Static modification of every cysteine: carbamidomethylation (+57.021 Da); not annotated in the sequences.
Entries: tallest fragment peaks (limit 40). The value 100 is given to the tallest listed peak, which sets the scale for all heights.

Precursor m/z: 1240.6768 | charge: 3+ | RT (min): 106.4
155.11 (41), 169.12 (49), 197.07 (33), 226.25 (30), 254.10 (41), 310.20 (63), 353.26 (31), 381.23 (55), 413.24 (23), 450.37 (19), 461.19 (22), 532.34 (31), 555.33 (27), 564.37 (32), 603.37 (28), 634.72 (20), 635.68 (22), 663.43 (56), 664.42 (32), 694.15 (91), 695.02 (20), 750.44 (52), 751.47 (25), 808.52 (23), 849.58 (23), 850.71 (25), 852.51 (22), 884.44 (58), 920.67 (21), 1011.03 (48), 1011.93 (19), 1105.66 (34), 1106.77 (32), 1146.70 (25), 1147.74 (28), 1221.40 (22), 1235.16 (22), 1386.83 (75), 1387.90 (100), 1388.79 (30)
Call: VDVHIVPSEVAPTGIGEPGVPVLAPAIANAVFAATGQR (90%)
Modifications: none
Molecular formula: C168H271N45O50
Error: +1.1 ppm
Share of listed intensity explained: 43%
Cleavages seen: 12 of 37
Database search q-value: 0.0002
Order not fixed by the main ion series: V1-H4, P7-A11, P12-E17, P18-A24, P25-I27, A28-N29, A34-R38
What each peak is: 226.25 b4 2+; 461.19 y4 or y9 2+; 532.34 y5; 564.37 b5; 603.37 y6; 663.43 b6; 664.42 b6 isotope; 694.15 y14 2+; 750.44 y7; 751.47 y7 isotope; 849.58 y8; 920.67 y9; 1011.03 y21 2+; 1105.66 y11; 1146.70 b11; 1386.83 y14

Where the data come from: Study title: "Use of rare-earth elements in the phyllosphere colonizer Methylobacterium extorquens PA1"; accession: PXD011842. The sample comes from Methylorubrum extorquens PA1. Conditions of this sample: strain: PA1; material: bacterial cells. Proteins were proteolysed with trypsin. Peptides were fragmented with HCD and the spectra were recorded on Orbitrap Fusion. Fragment m/z values are accurate only to about 0.5.